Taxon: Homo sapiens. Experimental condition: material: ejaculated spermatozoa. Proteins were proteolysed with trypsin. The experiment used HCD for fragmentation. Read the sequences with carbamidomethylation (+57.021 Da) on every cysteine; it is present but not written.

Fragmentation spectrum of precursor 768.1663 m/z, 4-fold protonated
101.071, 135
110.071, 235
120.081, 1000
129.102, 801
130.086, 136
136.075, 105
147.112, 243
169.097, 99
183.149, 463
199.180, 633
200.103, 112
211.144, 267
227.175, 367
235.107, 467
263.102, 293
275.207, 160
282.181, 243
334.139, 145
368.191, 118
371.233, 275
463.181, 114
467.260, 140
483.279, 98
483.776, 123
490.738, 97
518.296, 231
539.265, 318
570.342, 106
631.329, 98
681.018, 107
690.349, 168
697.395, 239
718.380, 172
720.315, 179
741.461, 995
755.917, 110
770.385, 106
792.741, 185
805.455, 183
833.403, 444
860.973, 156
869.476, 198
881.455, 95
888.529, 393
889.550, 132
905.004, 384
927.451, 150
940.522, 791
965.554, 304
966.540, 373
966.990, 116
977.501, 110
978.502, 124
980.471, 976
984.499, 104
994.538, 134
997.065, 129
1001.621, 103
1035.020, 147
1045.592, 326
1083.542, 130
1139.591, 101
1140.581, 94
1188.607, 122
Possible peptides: {"DFAEKELFPIAAQVDKEHLFPAAQVKK": "firm"}
Modified residues: none
Molecular formula: C143H221N35O40
Monoisotopic mass: 3068.6335 Da
Share of listed intensity explained: 74%
Bonds covered: 16 of 26
Observed mass: 3068.636 Da
Residues whose order the peaks leave open: D1-F2, K5-E6, A12-Q13, D15-H18, P21-V25
Annotation: imm(Q) = 101.07, imm(H) = 110.07, imm(F) = 120.08, y1-H2O = 129.10, y1-NH3 = 130.09, y1 = 147.11, internal-PA = 169.10, internal-PI-CO = 183.15, internal-AQ = 200.10, internal-PI = 211.14, a2 = 235.11, b2 = 263.10, y2 = 275.21, internal-PIA = 282.18, b3 = 334.14, internal-PAAQ = 368.19, y7++ = 371.23, b4 = 463.18, internal-PAAQV = 467.26, b8++ = 490.74, internal-KELF = 518.30, b9++ = 539.27, b11++ = 631.33, b18+++ = 690.35, y19+++ = 697.40, b6 = 720.32, y7 = 741.46, y13++ = 755.92, y14++ = 805.46, b7 = 833.40, y15-NH3++ = 860.97, y8 = 888.53, y16++ = 905.00, y17++ = 940.52, b8 = 980.47, y18++ = 997.07, y9 = 1001.62, b18++ = 1035.02, y19++ = 1045.59